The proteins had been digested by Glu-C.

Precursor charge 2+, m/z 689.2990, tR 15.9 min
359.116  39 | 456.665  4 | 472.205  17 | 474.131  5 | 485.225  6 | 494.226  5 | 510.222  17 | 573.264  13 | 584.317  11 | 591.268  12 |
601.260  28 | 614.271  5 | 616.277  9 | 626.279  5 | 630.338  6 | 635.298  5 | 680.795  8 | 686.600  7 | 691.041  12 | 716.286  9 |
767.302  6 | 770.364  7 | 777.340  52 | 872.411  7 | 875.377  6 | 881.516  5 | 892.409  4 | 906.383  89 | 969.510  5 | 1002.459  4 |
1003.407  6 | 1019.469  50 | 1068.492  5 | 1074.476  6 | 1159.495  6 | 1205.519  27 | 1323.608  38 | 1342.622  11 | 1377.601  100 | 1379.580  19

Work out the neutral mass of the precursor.
Subtract 1.00728 from the m/z and multiply the result by 2: 1376.583 Da.

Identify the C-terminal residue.
Glutamate (E)

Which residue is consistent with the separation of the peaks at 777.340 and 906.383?
The observed gap, 129.043, agrees with the residue mass of glutamate (E), 129.043.

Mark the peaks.
y5 = 591.268, y7 = 777.340, y8 = 906.383, y9 = 1019.469, b5 = 601.260, b6 = 716.286, b9 = 1003.407, b10 = 1159.495, y5-H2O = 573.264, precursor-NH3^2 = 680.795, precursor = 1377.601

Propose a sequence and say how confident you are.
  DGWIEDASERAE	99%

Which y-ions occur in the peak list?
y5, y7, y8 and y9.

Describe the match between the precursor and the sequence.
m/z (calc) = 689.2995; error = -0.7 ppm.